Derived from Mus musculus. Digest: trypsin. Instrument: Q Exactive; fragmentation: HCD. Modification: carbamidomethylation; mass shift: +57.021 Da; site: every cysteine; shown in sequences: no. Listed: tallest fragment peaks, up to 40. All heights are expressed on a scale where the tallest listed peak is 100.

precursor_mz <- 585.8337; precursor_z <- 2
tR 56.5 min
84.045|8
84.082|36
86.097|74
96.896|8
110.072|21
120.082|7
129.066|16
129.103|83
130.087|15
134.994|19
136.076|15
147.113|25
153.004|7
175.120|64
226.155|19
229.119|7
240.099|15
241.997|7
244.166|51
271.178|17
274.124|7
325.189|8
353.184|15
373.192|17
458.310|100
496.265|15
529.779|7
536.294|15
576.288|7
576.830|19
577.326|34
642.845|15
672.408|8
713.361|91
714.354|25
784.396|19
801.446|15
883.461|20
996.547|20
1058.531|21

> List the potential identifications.
VNREVDAVLR
Reliability: very high, 99%
Runners-up: -

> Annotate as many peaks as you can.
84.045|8 [imm E-H2O]
84.082|36 [?]
86.097|74 [imm L/I]
96.896|8 [?]
110.072|21 [?]
120.082|7 [?]
129.066|16 [?]
129.103|83 [?]
130.087|15 [?]
134.994|19 [?]
136.076|15 [?]
147.113|25 [?]
153.004|7 [?]
175.120|64 [y1]
226.155|19 [?]
229.119|7 [int(EV)]
240.099|15 [?]
241.997|7 [?]
244.166|51 [?]
271.178|17 [y2-NH3]
274.124|7 [?]
325.189|8 [?]
353.184|15 [?]
373.192|17 [?]
458.310|100 [y4]
496.265|15 [?]
529.779|7 [?]
536.294|15 [y9 2+]
576.288|7 [?]
576.830|19 [p-H2O 2+]
577.326|34 [p-NH3 2+]
642.845|15 [?]
672.408|8 [y6]
713.361|91 [b6]
714.354|25 [?]
784.396|19 [b7]
801.446|15 [y7]
883.461|20 [b8]
996.547|20 [b9]
1058.531|21 [?]

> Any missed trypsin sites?
1, on the C-terminal side of R3.